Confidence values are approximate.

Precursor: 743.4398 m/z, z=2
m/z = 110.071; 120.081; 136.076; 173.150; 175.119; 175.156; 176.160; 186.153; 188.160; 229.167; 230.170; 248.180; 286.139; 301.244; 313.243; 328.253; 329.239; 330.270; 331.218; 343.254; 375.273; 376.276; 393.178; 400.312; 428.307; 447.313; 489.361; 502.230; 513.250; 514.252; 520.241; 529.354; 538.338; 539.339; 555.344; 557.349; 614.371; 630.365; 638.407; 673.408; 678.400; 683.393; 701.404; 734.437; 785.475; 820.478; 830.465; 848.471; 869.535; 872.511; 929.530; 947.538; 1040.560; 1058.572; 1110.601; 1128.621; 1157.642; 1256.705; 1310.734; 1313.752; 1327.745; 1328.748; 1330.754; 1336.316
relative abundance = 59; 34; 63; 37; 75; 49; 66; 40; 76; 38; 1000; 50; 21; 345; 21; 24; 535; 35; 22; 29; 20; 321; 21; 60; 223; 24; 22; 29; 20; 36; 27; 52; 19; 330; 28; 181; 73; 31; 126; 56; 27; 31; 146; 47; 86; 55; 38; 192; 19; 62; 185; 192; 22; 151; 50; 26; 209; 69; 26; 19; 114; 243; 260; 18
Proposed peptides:
  [+229.1629]-VVEGSFVYK[+229.1629] (confidence 99%)
Elemental formula: C65[13C]8H114N12[15N]2O18; Theoretical neutral mass: 1484.8645 Da; Precursor error: +0.4 ppm; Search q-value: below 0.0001; Observed mass: 1484.865 Da
Peak labels:
376.28 y1+
539.34 y2+
638.41 y3+
785.48 y4+
872.51 y5+
929.53 y6+
1058.57 y7+
1157.64 y8+
329.24 b1+
428.31 b2+
557.35 b3+
614.37 b4+
701.40 b5+
848.47 b6+
947.54 b7+
1110.60 b8+
1040.56 y7-H2O+
683.39 b5-H2O+
830.47 b6-H2O+
301.24 a1+
400.31 a2+
529.35 a3+
673.41 a5+
820.48 a6+
734.44 precursor-H2O++
286.14 VEG internal
120.08 Imm-F
136.08 Imm-Y
230.17 cleaved tag

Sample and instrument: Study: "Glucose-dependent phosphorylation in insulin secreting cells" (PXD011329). Biological source: Rattus norvegicus. Sample details: strain: INS-1E; material: cell lysate; medium: Krebs-Ringer bicarbonate HEPES buffer; multiplexed conditions: high glucose 16.7 mM and low glucose 2.5 mM at 5, 30 and 60 min. Digestion protease: trypsin. Which instrument? LTQ Orbitrap Elite.